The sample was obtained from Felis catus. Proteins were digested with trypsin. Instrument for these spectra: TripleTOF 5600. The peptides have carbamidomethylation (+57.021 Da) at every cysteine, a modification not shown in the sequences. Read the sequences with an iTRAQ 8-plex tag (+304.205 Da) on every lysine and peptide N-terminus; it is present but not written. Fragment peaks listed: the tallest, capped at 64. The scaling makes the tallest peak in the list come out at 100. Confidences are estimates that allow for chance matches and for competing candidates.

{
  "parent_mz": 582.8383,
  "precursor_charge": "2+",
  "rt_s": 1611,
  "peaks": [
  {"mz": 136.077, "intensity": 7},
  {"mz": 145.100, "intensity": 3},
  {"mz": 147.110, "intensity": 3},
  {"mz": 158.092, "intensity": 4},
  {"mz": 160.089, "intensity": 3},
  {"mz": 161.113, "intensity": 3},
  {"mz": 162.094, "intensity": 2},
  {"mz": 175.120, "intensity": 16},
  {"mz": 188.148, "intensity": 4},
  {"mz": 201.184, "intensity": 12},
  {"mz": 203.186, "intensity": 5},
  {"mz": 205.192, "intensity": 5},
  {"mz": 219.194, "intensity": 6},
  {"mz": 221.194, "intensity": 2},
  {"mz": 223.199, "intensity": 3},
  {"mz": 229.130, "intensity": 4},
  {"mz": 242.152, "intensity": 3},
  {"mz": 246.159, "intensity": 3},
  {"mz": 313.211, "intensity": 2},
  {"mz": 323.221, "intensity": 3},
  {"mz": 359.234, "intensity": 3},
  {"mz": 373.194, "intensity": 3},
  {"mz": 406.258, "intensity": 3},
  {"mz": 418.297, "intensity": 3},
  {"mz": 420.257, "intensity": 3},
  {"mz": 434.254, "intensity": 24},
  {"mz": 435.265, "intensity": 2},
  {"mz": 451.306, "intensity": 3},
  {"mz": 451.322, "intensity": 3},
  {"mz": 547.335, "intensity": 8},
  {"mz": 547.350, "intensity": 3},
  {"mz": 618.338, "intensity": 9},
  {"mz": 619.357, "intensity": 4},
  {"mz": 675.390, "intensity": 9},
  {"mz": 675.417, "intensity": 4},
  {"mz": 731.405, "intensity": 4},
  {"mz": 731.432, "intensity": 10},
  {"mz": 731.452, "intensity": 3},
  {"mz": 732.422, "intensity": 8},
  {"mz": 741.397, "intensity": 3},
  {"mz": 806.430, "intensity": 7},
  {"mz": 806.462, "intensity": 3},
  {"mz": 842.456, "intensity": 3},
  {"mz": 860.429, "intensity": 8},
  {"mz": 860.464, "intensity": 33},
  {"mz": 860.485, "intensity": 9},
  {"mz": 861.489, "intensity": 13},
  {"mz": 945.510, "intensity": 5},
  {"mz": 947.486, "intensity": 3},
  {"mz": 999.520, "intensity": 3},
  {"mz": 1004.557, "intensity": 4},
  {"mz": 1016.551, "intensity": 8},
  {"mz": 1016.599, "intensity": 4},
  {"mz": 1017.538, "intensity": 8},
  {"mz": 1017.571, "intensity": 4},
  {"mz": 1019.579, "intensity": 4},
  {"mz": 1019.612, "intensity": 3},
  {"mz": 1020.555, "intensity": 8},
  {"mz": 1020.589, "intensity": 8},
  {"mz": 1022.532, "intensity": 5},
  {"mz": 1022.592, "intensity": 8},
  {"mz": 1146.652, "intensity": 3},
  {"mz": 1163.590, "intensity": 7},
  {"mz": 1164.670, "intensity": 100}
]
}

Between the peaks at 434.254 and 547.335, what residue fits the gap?
gap=113.081; residue=leucine or isoleucine (L/I); residue mass=113.084

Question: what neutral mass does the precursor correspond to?
Applying (m/z − 1.00728) × 2 yields 1163.662 Da.

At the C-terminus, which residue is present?
R, arginine.

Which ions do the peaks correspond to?
  158.092 y1-NH3
  175.120 y1
  229.130 y2-NH3
  246.159 y2
  359.234 y3
  406.258 a1
  434.254 b1
  547.335 b2
  618.338 y5
  675.390 b3
  731.432 y6
  806.430 b4
  1164.670 parent

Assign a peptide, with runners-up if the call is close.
{"EIQMLAR": 0.99}